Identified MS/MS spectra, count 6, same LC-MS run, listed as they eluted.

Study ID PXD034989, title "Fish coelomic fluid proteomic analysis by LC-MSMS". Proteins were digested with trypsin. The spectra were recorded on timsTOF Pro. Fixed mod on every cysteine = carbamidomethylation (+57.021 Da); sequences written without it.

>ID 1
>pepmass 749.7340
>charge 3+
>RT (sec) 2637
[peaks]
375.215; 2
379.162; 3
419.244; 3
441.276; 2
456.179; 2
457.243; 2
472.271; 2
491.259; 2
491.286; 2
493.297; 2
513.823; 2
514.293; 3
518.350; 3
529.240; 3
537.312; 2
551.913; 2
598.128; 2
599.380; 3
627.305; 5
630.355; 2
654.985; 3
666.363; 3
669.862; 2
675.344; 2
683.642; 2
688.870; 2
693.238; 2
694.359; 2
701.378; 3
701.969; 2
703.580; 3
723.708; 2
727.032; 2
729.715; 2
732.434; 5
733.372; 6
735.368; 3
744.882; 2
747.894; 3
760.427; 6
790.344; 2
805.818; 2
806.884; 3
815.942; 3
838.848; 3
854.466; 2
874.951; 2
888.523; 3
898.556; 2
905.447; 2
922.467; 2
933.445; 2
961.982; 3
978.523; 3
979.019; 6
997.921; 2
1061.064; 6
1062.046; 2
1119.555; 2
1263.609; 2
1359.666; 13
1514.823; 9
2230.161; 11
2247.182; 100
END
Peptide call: KYIQNIKPSGGTNINEALMR (probable)
Matched peaks: 419.244 (y3), 472.271 (y4-H2O), 493.297 (b8++), 701.378 (b13++), 733.372 (y6), 735.368 (y14-H2O++), 760.427 (b6), 888.523 (b7), 978.523 (y18++), 979.019 (y18++ isotope), 1359.666 (y13), 1514.823 (b14), 2247.182 (precursor)

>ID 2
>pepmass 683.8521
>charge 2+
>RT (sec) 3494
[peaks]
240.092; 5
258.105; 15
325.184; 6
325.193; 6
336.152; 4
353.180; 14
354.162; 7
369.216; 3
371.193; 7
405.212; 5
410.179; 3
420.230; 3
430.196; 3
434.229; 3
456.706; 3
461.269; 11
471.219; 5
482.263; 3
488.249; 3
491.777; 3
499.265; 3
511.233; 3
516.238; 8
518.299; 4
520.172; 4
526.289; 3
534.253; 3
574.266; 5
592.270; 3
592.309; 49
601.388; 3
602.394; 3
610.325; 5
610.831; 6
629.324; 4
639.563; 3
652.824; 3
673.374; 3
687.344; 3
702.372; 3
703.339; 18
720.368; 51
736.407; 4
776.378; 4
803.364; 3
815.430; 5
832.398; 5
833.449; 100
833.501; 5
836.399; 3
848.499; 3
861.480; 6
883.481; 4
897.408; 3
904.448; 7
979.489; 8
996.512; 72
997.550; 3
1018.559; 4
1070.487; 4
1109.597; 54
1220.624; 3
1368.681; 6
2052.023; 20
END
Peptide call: EQLYLQMNSLK (confident)
Matched peaks: 258.105 (b2), 353.180 (b3-H2O), 354.162 (b3-NH3), 371.193 (b3), 405.212 (internal QLY), 461.269 (y4), 516.238 (b4-H2O), 534.253 (b4), 592.309 (y5), 610.325 (y10-H2O++), 610.831 (y10-H2O++ isotope), 629.324 (b5-H2O), 703.339 (y6-NH3), 720.368 (y6), 833.449 (y7), 979.489 (y8-NH3), 996.512 (y8), 1109.597 (y9), 1220.624 (y10-NH3)

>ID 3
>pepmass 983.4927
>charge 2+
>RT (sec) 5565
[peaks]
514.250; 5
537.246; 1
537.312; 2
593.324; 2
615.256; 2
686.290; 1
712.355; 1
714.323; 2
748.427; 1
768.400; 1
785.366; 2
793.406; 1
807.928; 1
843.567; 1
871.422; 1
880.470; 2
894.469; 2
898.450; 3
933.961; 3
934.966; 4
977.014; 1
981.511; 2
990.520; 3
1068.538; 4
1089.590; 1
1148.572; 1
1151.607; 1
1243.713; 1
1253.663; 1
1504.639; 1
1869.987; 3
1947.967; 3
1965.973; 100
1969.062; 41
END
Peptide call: VPSTEAEALSSGLMGLFEK (probable)
Matched peaks: 514.250 (b5), 593.324 (y5), 714.323 (b7), 785.366 (b8), 894.469 (y8), 898.450 (b9), 933.961 (y18++), 981.511 (y9), 1068.538 (y10), 1965.973 (precursor)

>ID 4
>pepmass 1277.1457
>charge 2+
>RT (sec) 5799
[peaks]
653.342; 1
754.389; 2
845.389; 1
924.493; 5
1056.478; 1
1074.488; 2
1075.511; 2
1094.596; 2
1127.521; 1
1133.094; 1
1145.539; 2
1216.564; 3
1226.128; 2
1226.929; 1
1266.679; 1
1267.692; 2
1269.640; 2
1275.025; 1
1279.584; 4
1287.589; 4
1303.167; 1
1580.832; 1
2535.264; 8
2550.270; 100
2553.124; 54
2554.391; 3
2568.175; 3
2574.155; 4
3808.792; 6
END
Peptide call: ATLDVDETGATAAAATGIGITLMSFR (probable)
Matched peaks: 653.342 (y5), 754.389 (y6), 845.389 (b8), 924.493 (y8), 1056.478 (b11-H2O), 1074.488 (b11), 1094.596 (y10), 1127.521 (b12-H2O), 1145.539 (b12), 1216.564 (b13), 1266.679 (y12), 1287.589 (b14), 1580.832 (y16)

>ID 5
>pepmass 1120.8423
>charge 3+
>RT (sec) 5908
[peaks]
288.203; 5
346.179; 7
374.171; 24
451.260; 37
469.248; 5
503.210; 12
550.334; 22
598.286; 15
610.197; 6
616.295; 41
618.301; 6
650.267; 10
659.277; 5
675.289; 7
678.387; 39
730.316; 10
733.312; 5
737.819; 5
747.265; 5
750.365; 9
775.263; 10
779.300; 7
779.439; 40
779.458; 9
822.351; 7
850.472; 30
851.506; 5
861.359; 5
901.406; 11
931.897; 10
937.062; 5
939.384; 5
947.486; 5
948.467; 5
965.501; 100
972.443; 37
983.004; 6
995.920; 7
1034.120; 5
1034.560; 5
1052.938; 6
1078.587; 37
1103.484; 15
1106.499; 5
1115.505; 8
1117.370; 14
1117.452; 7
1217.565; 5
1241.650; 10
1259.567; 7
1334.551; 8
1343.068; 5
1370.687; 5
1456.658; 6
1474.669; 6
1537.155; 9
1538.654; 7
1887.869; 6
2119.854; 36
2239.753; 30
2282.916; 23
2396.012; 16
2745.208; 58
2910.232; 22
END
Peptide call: EIPFEPMGAMLEEEEEEEYLDATQVYLR (confident)
Matched peaks: 288.203 (y2), 374.171 (internal PFE), 451.260 (y3), 469.248 (b4-H2O), 550.334 (y4), 598.286 (b5-H2O), 616.295 (b5), 659.277 (internal PFEPMG), 678.387 (y5), 750.365 (y12++), 779.439 (y6), 850.472 (y7), 901.406 (b8), 947.486 (y8-H2O), 948.467 (y8-NH3), 965.501 (y8), 972.443 (b9), 1078.587 (y9), 1103.484 (b10), 1241.650 (y10), 1370.687 (y11), 1456.658 (b13-H2O), 1474.669 (b13), 2119.854 (b18), 2282.916 (b19), 2396.012 (b20), 2745.208 (y23), 2910.232 (b25)

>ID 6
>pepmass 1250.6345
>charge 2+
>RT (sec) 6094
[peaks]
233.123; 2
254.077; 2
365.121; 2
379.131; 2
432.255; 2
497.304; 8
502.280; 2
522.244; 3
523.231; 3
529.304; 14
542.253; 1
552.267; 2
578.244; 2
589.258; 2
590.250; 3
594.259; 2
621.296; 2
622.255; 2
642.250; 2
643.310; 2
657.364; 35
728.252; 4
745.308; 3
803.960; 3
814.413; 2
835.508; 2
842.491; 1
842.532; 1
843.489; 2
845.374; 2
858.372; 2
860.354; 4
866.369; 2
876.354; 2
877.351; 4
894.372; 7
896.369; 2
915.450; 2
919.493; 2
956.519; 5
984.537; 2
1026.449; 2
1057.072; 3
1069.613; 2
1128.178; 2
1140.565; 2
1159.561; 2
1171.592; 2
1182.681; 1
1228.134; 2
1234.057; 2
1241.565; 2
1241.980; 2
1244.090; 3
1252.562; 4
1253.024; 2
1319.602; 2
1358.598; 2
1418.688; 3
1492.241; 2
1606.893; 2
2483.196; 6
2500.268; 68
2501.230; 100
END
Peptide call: DWSISSSMPVLDLIDAIQPGSIR (probable)
Matched peaks: 432.255 (y4), 529.304 (y5), 589.258 (b5), 657.364 (y6), 745.308 (b7-H2O), 803.960 (y15++), 866.369 (a8), 876.354 (b8-H2O), 894.372 (b8), 956.519 (y9), 1069.613 (y10), 1182.681 (y11), 1606.893 (y15), 2500.268 (precursor)